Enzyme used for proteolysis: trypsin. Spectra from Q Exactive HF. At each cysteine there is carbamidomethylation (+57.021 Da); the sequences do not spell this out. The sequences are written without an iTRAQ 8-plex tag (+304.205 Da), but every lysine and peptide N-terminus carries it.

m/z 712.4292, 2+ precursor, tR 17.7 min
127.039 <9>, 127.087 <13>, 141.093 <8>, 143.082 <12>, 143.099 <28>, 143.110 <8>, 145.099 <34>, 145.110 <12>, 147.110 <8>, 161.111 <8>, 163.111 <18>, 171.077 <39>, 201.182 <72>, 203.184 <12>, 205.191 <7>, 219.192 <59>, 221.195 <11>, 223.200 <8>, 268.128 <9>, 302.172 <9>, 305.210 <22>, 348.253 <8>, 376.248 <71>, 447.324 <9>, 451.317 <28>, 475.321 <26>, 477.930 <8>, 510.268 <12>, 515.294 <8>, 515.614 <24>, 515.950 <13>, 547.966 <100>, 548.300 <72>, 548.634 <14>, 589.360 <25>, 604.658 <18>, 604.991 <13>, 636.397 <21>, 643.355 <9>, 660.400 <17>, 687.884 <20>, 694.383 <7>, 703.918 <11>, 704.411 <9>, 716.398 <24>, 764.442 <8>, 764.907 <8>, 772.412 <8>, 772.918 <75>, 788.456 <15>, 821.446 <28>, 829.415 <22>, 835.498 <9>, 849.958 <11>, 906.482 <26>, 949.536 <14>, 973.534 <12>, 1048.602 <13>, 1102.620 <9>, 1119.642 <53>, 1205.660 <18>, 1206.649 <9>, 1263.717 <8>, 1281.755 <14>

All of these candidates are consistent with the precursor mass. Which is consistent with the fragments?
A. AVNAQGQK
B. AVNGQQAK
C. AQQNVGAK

The answer is A, AVNAQGQK. Totals of matched b and y ions: 11 for A, 8 for B and 4 for C.

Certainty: 0.99
Peaks accounted for: 376.248 is b1 | 451.317 is y1 | 475.321 is b2 | 589.360 is b3 | 305.210 is tag ion | 636.397 is y3 | 660.400 is b4 | 788.456 is b5 | 949.536 is y6 | 1048.602 is y7 | 973.534 is b7 | 703.918 is p-NH3²⁺ | 447.324 is a2 | 835.498 is y5 | 348.253 is a1